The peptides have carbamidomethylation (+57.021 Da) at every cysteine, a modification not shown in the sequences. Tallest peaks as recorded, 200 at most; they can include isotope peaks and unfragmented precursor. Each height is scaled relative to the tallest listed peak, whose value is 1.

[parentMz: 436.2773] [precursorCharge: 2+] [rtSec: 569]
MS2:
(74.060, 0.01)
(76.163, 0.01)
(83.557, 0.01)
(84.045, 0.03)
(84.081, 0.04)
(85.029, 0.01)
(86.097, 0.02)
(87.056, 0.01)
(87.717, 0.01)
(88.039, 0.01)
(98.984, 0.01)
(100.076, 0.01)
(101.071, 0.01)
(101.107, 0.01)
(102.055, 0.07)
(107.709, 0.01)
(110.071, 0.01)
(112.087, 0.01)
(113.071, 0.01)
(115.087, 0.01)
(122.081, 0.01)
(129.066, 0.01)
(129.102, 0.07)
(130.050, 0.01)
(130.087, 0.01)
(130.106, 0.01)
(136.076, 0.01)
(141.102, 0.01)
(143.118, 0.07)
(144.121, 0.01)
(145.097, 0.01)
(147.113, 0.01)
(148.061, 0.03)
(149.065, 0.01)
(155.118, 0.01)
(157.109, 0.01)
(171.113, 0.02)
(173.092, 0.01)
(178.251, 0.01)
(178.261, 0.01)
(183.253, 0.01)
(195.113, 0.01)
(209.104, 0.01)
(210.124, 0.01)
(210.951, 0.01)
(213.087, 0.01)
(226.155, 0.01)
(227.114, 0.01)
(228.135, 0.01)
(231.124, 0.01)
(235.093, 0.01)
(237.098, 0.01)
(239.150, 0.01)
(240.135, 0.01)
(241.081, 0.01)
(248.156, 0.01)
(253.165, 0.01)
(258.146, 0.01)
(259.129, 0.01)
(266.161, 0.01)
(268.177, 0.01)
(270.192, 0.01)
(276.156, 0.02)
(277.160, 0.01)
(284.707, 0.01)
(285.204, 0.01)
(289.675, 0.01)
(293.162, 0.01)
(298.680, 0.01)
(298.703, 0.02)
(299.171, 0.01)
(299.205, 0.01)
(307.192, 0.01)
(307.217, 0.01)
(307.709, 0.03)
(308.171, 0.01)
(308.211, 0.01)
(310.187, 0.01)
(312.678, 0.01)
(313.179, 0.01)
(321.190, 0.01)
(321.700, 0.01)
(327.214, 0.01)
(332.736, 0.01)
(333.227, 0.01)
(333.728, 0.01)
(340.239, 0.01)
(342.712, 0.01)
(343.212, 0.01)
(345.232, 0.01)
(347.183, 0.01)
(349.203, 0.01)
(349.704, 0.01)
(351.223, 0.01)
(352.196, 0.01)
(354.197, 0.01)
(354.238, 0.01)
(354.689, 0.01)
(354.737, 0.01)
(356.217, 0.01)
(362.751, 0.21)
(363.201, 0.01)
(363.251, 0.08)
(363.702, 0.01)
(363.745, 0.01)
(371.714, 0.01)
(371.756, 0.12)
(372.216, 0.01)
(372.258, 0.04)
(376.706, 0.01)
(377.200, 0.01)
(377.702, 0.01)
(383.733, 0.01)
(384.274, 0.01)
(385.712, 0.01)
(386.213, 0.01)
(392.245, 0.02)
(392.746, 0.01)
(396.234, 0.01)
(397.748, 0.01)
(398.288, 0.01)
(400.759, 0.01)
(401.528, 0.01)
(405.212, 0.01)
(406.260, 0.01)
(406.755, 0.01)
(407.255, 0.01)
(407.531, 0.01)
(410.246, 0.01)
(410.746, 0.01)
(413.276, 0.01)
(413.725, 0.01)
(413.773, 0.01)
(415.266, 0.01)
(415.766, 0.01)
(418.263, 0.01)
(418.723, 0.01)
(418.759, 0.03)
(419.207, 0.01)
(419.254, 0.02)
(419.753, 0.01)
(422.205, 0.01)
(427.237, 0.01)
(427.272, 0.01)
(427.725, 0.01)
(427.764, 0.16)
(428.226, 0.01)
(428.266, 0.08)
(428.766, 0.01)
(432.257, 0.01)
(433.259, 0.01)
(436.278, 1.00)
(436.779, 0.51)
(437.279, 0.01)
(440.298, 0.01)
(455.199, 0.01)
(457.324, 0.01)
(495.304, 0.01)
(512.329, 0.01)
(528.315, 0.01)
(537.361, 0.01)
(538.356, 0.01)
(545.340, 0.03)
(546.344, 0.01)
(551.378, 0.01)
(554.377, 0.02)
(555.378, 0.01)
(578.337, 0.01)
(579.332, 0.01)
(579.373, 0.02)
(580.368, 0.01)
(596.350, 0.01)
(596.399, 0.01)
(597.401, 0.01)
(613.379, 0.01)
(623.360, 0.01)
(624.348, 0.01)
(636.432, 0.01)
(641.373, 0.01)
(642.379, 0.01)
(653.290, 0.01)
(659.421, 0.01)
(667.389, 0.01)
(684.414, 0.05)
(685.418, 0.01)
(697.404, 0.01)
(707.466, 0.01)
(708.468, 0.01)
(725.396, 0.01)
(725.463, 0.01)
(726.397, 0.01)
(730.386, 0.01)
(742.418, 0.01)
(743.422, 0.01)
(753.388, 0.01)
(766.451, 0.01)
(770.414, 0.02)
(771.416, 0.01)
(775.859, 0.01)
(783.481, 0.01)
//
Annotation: y1 at 148.061; y2 at 276.156; y3 at 432.257; y4 at 545.340; y5++ at 351.223; y6++ at 400.759; b2 at 171.113; b3 at 327.214; b4 at 440.298; b5 at 596.399; b5++ at 298.703; b6++ at 362.751; y1-H2O at 130.050; y2-H2O at 258.146; y2-NH3 at 259.129; y4-NH3 at 528.315; y5-NH3 at 684.414; y5-NH3++ at 342.712; y6-NH3 at 783.481; y6-NH3++ at 392.245; b3-NH3 at 310.187; b5-NH3 at 579.373; b6-NH3 at 707.466; b6-NH3++ at 354.238; a2 at 143.118; prec-H2O++ at 427.272; prec-NH3++ at 427.764; prec++ at 436.278; int. RL at 270.192; int. RK at 285.204; int. LRK at 398.288; imm E-H2O at 84.045; imm K-NH3 at 84.081; imm L/I at 86.097; imm K at 101.107; imm E at 102.055; imm R-NH3 at 112.087; a2 13C at 144.121; y1 13C at 149.065; y2 13C at 277.160; b5++ 13C at 299.205; y5-NH3++ 13C at 343.212; b6-NH3++ 13C at 354.737; b6++ 13C at 363.251; y6-NH3++ 13C at 392.746; prec-NH3++ 13C at 428.266; prec-NH3++ 13C2 at 428.766; y3 13C at 433.259; prec++ 13C at 436.779; prec++ 13C2 at 437.279; y4 13C at 546.344; b5 13C at 597.401; y5-NH3 13C at 685.418; b6-NH3 13C at 708.468
Leading candidate: AVRLRKE, probability 99%
Modified residues: none | Formula: C37H70N14O10 | Error: +0.1 ppm | Bonds covered: 6 of 6 | Measured neutral mass: 870.540 Da | Order not fixed by the main ion series: none

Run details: The sample is from Homo sapiens. Sample conditions: material: cell lysate affinity pull-down; extract: anti-HA pull-down. Protease: Glu-C. The fragmentation method was HCD, and the measurements were made on Orbitrap Fusion Lumos.